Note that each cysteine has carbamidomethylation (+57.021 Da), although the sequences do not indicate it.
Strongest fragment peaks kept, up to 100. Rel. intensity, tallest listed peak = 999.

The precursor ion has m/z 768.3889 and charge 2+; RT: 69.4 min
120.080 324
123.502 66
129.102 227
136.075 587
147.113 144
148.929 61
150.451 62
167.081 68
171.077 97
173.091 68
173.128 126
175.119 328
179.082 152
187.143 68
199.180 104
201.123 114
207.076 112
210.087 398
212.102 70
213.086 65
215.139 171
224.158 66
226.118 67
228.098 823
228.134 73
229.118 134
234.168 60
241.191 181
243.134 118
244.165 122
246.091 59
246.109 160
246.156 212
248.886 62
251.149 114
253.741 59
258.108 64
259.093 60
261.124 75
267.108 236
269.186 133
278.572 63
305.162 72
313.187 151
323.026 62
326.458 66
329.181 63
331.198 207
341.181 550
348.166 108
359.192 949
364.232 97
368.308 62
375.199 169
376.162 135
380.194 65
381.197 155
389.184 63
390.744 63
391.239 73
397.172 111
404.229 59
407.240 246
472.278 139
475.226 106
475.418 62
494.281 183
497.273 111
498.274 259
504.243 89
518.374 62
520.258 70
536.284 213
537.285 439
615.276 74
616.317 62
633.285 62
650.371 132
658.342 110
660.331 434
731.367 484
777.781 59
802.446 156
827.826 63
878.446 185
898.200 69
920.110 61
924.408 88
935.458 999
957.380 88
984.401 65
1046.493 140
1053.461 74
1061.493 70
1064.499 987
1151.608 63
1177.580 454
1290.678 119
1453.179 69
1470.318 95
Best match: (carb)-TTLLEGFAGVEEAR
Certainty: confident
Modifications: carbamylation on the N-terminus | Chemical formula: C66H106N18O24 | Theoretical neutral mass: 1534.7627 Da | Precursor error: +0.3 ppm | Intensity explained: 51% | Bonds covered: 11 of 13 | Source protein: Nuclear pore complex protein Nup214 (NUP214, P35658) | Observed mass: 1534.763 Da
Assignments:
120.08,imm F
175.12,y1
187.14,internal TL-CO
201.12,internal VE-CO
215.14,internal TL
228.10,b2-H2O
228.13,internal AGV
229.12,internal VE
243.13,internal LE
246.11,b2
246.16,y2
259.09,internal EE
331.20,a3
341.18,b3-H2O
359.19,b3
375.20,y3
472.28,b4
504.24,y4
658.34,b6
660.33,y6
731.37,y7
878.45,y8
935.46,y9
1046.49,y10-H2O
1064.50,y10
1177.58,y11
1290.68,y12

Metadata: The sample under study is from Homo sapiens. Recorded for this sample: clinical group: histologically normal; time: adult; material: monocytes; extract: basic reversed-phase peptide fractionation; method: basic reversed-phase fractionation, LTQ Orbitrap Elite; fraction: 13. Proteins were subjected to digestion with trypsin. Note that fragmentation was by HCD.